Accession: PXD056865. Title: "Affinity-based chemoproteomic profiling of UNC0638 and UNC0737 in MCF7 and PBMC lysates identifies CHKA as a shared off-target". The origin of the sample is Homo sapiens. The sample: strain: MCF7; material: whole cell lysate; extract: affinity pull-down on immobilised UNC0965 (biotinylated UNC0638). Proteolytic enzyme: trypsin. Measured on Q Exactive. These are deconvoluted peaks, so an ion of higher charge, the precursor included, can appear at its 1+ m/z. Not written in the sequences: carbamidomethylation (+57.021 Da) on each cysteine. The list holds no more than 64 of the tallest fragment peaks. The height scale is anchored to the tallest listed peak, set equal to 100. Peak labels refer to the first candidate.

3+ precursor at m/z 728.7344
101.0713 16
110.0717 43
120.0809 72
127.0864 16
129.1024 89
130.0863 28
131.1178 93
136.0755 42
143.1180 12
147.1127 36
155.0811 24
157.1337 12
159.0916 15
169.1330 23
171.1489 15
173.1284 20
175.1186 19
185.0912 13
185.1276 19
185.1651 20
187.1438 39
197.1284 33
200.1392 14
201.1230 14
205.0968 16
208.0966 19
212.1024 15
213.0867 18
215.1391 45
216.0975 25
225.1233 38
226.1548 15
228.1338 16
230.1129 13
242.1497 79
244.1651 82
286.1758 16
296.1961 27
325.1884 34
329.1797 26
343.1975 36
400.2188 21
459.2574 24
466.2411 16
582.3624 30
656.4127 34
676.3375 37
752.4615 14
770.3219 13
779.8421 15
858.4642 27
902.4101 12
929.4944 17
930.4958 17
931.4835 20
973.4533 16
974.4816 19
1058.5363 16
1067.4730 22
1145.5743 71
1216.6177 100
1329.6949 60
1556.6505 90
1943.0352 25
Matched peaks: 147.11: y1 +K, 244.17: y2 +P, 656.41: y6, 858.46: y8 +SD, 929.49: y9 +A, 1058.54: y10 +E, 1145.57: y11 +S, 1216.62: y12 +A, 1329.69: y13 +L, 1943.04: y19, 242.15: b2 +LQ, 343.20: b3 +T, 129.10: y1-H2O, 130.09: y1-NH3, 226.15: y2-H2O, 225.12: b2-NH3, 325.19: b3-H2O, 286.18: internal TLA, 329.18: internal TNL, 400.22: internal LATN, 101.07: immonium Q, 930.50: y9 isotope
Proposed sequence: LQTLATNLLASEASDKGNLPK (prob. 99%)
Formula: C94H162N26O33
Theoretical neutral mass: 2183.1798 Da
Precursor error: +0.7 ppm
Share of listed intensity explained: 45%
Protein: WD repeat-containing protein 7 (WDR7, Q9Y4E6)
Neutral mass: 2183.181 Da
Order not shown by the fragments: L1-Q2, L4-L8, S14-D15, K16-L19